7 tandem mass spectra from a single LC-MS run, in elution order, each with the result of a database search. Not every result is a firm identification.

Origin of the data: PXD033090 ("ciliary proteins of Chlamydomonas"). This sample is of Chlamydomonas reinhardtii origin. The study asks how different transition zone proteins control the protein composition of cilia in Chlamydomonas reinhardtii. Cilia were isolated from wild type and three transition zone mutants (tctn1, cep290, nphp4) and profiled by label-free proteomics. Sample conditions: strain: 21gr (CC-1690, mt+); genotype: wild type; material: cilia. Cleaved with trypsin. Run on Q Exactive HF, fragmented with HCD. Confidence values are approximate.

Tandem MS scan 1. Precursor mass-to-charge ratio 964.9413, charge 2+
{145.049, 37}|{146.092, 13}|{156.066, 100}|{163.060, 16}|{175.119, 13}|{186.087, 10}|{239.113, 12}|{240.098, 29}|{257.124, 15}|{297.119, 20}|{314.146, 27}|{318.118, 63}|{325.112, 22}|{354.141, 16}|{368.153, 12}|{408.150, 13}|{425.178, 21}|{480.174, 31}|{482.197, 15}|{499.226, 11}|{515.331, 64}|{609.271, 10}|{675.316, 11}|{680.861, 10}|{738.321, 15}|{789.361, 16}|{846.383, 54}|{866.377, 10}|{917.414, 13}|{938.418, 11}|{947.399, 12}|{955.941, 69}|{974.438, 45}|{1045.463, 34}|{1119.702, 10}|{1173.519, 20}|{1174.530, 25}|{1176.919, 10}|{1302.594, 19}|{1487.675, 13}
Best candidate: QQGQGQQQAGAGGGGGGGGGGTR picked at isotope +1 (prob. 0.85); alternatively QQGQGQQQ[Deamidated]AGAGGGGGGGGGGTR (prob. 0.10)
Chemical formula: C72H118N32O31
Share of listed intensity explained: 51%
Bond coverage: 11 of 22
Residues whose order the peaks leave open: Q4-G5, G15-T22
Interpreted peaks (top candidate): 175.12 = y1, 186.09 = int QG, 239.11 = b2-H2O, 240.10 = b2-NH3, 257.12 = b2, 297.12 = b3-NH3, 314.15 = b3, 425.18 = b4-NH3, 482.20 = b5-NH3, 499.23 = b5, 609.27 = b6-H2O, 675.32 = y9, 738.32 = b7-NH3, 789.36 = y11, 846.38 = y12, 866.38 = b8-NH3, 917.41 = y13, 955.94 = precursor-NH3++, 974.44 = y14, 1045.46 = y15, 1173.52 = y16, 1174.53 = y16 13C

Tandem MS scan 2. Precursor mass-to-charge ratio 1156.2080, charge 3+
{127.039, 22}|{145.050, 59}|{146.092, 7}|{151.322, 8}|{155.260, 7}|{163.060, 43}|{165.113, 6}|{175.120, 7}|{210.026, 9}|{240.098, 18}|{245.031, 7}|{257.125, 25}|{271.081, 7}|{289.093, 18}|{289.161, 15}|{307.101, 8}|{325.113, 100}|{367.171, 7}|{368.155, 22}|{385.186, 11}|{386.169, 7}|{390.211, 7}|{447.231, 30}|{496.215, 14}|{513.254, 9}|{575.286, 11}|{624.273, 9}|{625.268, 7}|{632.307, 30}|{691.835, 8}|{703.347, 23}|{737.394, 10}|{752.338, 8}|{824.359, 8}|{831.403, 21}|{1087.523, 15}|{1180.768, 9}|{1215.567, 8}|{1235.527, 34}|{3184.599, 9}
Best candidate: AQQEQQQQQQQEQQQQQQQQQQAGGAGTGGR picked at isotope +1 (prob. 0.80)
Interpreted peaks: 175.12 = y1, 257.13 = int QAG, 289.16 = y3, 390.21 = y4, 447.23 = y5, 575.29 = y7, 632.31 = y8, 703.35 = y9, 824.36 = b7-NH3, 831.40 = y10, 1087.52 = y12, 1215.57 = y13

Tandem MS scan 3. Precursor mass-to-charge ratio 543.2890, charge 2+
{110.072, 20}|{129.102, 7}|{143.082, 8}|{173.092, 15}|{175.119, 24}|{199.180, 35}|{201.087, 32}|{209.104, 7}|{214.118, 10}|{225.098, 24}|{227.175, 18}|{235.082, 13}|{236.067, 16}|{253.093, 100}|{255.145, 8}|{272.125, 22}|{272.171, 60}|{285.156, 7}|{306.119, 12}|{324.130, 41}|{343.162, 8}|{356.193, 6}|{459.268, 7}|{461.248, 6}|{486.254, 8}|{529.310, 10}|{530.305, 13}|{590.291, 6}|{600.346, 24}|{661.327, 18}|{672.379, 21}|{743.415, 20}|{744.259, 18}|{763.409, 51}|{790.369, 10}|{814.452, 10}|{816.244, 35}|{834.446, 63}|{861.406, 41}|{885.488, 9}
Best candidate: AEAAAAAAAAAAR (prob. 0.99)
Chemical formula: C44H76N16O16
Share of listed intensity explained: 23%
Bond coverage: 7 of 12
Residues whose order the peaks leave open: A1-E2
Interpreted peaks: 173.09 = a2, 175.12 = y1, 201.09 = b2, 214.12 = int AAA, 272.13 = b3, 285.16 = int AAAA, 343.16 = b4, 459.27 = y5, 530.31 = y6, 672.38 = y8, 743.42 = y9, 814.45 = y10, 885.49 = y11

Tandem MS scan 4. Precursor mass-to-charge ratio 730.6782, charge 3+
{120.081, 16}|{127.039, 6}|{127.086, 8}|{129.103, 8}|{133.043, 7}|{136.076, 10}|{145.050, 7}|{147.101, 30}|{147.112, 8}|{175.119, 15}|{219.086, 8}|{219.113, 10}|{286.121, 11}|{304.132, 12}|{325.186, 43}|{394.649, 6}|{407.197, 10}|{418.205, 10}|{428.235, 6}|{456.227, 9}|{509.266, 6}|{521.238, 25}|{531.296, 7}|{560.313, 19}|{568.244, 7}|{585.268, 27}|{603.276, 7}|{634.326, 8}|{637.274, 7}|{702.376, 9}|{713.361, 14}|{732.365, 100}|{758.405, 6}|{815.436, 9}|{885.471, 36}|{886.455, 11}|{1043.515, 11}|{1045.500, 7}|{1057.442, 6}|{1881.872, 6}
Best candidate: FAASPGGMGGGAGGAGGGGGGGLLNER picked at isotope +1 (prob. 0.90)
Chemical formula: C89H141N31O32S
Share of listed intensity explained: 19%
Bond coverage: 7 of 26
Residues whose order the peaks leave open: F1-A2, A3-A15, G21-L23, N25-E26
Interpreted peaks: 120.08 = Imm-F, 175.12 = y1, 219.11 = b2, 418.21 = y3, 456.23 = b5-H2O, 531.30 = y4, 758.41 = y7, 815.44 = y8, 1043.52 = y12, 1057.44 = b14-H2O, 1881.87 = y24-H2O

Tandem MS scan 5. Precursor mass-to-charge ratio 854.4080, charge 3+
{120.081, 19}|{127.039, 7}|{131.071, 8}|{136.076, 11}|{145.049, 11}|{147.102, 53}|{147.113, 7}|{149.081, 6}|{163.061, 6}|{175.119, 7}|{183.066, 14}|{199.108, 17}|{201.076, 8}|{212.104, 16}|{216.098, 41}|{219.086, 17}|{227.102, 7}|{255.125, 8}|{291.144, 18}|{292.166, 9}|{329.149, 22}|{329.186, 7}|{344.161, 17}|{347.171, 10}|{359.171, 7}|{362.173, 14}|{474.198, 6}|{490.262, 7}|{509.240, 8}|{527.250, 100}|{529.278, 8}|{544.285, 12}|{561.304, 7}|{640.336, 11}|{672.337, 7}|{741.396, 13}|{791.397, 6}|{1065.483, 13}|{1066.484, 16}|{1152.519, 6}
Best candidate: PPPPPPPPSAPNFDSPEYDASQQK picked at isotope +1 (prob. 0.90)
Chemical formula: C116H166N28O38
Share of listed intensity explained: 16%
Bond coverage: 6 of 23
Residues whose order the peaks leave open: P4-D14, P16-D19, S21-Q23
Interpreted peaks: 120.08 = Imm-F, 136.08 = Imm-Y, 147.11 = y1, 292.17 = b3, 490.26 = y4, 561.30 = y5, 1065.48 = y9, 1066.48 = y9 13C, 1152.52 = y10

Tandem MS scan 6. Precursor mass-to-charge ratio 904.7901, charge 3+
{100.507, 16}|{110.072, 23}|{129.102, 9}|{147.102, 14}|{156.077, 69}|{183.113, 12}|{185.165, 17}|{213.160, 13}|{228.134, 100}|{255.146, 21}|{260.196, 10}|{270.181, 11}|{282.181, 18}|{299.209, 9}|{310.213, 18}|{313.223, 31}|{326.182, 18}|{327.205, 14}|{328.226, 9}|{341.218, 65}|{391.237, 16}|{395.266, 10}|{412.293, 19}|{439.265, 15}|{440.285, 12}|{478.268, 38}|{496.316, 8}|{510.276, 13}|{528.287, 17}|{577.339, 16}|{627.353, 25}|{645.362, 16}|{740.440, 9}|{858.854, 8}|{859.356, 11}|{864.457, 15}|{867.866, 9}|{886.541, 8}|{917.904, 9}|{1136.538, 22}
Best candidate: AGVLVPAQQHGGGGGGGLEEEDSAVLAVH picked at isotope +1 (prob. 0.90)
Chemical formula: C115H183N35O41
Share of listed intensity explained: 57%
Bond coverage: 7 of 28
Residues whose order the peaks leave open: A1-V3, P6-V25
Interpreted peaks: 110.07 = Imm-H, 156.08 = y1, 185.17 = int VL-CO, 213.16 = int VL, 228.13 = b3, 255.15 = y2, 270.18 = int GVL, 310.21 = int LVP, 313.22 = a4, 326.18 = y3, 341.22 = b4, 412.29 = a5, 439.27 = y4, 440.29 = b5, 1136.54 = y24++

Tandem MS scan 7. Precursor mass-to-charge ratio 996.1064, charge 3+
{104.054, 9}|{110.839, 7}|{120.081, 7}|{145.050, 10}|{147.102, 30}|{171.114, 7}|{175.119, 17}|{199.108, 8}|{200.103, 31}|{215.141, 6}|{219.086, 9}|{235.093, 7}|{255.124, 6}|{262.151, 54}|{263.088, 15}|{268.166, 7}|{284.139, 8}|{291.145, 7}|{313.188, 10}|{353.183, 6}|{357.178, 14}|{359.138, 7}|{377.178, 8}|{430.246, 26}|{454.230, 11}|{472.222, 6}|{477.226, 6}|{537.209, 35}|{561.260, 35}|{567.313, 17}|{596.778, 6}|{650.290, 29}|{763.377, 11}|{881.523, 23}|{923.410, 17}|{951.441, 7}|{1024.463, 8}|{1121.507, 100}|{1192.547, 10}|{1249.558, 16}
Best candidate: AQLGADGFGGGGGGGGM[Oxidation]GGGGGSGAPTC[Carbamidomethyl]LLC[Carbamidomethyl]DSR picked at isotope +2 (prob. 0.90)
Chemical formula: C117H186N40O46S3
Share of listed intensity explained: 69%
Bond coverage: 13 of 33
Residues whose order the peaks leave open: A1-Q2, G4-S23
Interpreted peaks: 104.05 = Imm-M, 120.08 = Imm-F, 171.11 = int LG, 175.12 = y1, 199.11 = int PT, 200.10 = b2, 262.15 = y2, 313.19 = b3, 353.18 = b4-NH3, 357.18 = int LGAD, 359.14 = int PTC[Carbamidomethyl], 377.18 = y3, 472.22 = int PTC[Carbamidomethyl]L, 537.21 = y4, 561.26 = y9++, 596.78 = y10++, 650.29 = y5, 763.38 = y6, 923.41 = y7, 1024.46 = y8, 1121.51 = y9, 1192.55 = y10, 1249.56 = y11